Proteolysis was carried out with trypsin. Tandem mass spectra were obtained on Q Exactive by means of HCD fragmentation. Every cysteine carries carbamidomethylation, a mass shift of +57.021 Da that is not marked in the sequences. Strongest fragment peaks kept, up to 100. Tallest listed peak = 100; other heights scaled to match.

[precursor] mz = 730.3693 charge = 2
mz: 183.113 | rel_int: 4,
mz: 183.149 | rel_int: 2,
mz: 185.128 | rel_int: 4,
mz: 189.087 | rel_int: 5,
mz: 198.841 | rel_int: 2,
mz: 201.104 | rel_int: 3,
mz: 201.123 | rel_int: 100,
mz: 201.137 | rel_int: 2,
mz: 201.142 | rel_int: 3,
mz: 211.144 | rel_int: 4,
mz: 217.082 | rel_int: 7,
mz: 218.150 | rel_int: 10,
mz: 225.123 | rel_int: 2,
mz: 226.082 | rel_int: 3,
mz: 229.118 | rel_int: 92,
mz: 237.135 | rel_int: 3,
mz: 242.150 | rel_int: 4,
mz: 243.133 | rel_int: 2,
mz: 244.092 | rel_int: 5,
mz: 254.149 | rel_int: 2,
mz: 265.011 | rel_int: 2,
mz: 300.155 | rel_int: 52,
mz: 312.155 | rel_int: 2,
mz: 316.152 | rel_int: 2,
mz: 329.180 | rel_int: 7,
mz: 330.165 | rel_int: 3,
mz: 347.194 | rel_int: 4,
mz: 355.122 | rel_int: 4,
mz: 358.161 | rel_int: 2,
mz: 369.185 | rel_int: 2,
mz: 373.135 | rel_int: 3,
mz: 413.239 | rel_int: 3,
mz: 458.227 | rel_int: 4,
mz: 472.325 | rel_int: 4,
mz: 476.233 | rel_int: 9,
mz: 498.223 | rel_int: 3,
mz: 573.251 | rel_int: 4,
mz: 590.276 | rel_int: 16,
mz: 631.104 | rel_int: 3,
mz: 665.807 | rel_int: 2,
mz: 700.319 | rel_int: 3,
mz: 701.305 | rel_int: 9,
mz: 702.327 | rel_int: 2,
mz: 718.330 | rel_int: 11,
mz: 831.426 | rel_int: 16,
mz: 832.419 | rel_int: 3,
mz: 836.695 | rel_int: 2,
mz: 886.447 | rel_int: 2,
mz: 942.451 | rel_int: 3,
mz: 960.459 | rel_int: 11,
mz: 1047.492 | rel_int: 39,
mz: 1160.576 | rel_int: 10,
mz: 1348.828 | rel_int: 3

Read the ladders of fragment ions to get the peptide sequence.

With a charge of 2+, the precursor at m/z 730.3693 amounts to 1458.724 Da as a neutral molecule.

y series | from C-terminus | start H2O + H+ (19.018):
y2 218.150: +199.132 = a mass that would fit A + K
y3 347.194: +129.044 = E
y4 476.233: +129.039 = E
y5 590.276: +114.043 = N
y6 718.330: +128.054 = Q
y7 831.426: +113.096 = L/I
y8 960.459: +129.033 = E
y9 1047.492: +87.033 = S
y10 1160.576: +113.084 = L/I
MH+ - last y ion: 299.16 = a mass that would fit L/I + W

b fragments, read from the N-terminus, starting with one proton (1.007):
b2 229.118: +228.111 = a mass that would fit D + L/I, or E + V, or M + P
b3 300.155: +71.037 = A
b4 413.239: +113.084 = L/I

From these steps alone: [228.111]ALSELQNEE[199.132]. Read L as L or I.

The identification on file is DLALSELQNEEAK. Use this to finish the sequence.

The gap of 228.111 is DL, calculated 228.111.
The gap of 199.132 is AK, calculated 199.132.
Total: 1458.720 Da calculated, 1458.724 Da from the precursor.

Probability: 0.99
Marked peaks: 185.128 is int. LA, 189.087 is int. SE-CO, 201.123 is a(2), 217.082 is int. SE, 218.150 is y(2), 225.123 is int. EL-H2O, 226.082 is int. NE-H2O, 229.118 is b(2), 242.150 is int. LQ, 243.133 is int. EL, 244.092 is int. NE, 300.155 is b(3), 329.180 is y(3)-H2O, 330.165 is y(3)-NH3, 347.194 is y(3), 355.122 is int. NEE-H2O, 373.135 is int. NEE, 413.239 is b(4), 458.227 is y(4)-H2O, 476.233 is y(4), 573.251 is y(5)-NH3, 590.276 is y(5), 700.319 is y(6)-H2O, 701.305 is y(6)-NH3, 718.330 is y(6), 831.426 is y(7), 942.451 is y(8)-H2O, 960.459 is y(8), 1047.492 is y(9), 1160.576 is y(10)